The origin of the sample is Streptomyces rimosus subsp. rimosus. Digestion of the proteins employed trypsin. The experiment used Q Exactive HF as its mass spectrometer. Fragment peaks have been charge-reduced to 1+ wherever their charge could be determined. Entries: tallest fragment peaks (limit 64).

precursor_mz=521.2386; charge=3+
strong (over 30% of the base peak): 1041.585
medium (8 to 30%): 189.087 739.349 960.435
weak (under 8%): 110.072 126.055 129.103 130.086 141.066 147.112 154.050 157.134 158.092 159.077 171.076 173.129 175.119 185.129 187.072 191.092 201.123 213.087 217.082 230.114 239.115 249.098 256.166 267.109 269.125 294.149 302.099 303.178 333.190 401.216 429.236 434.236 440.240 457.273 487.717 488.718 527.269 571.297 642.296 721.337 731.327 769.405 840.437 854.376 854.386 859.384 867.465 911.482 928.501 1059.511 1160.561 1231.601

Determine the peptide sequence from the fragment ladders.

With m/z 521.2386 and charge 3+, the precursor has a neutral mass of 1560.694 Da.

Series: y; read from: C-terminus; start: water plus a proton (19.018):
y1 175.119: +156.101 = R
y3 333.190: +158.071 = possibly A + S, or G + T
y4 434.236: +101.046 = T
y5 571.297: +137.061 = H
y6 731.327: +160.030 = C(+57.02)
y7 859.384: +128.057 = Q
y8 960.435: +101.051 = T
y9 1059.511: +99.076 = V
y10 1160.561: +101.050 = T
y11 1231.601: +71.040 = A
What remains between the final y ion and the whole peptide (MH+)? 330.10 = a gap, left open

What the steps support is [330.10 Da]ATVTQC[+57.0215]HT[158.071 Da]R; they leave the rest open.

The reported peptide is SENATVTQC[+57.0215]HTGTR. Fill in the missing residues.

SEN accounts for the 330.10 gap (calc. 330.118).
GT accounts for the 158.071 gap (calc. 158.069).
Whole peptide: calculated 1560.695 Da, measured 1560.694.

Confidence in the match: 99%
Fragment ions: 175.119 = y1 | 333.190 = y3 | 434.236 = y4 | 571.297 = y5 | 731.327 = y6 | 859.384 = y7 | 960.435 = y8 | 1059.511 = y9 | 1160.561 = y10 | 1231.601 = y11 | 217.082 = b2 | 158.092 = y1-NH3 | 189.087 = a2 | 110.072 = H immonium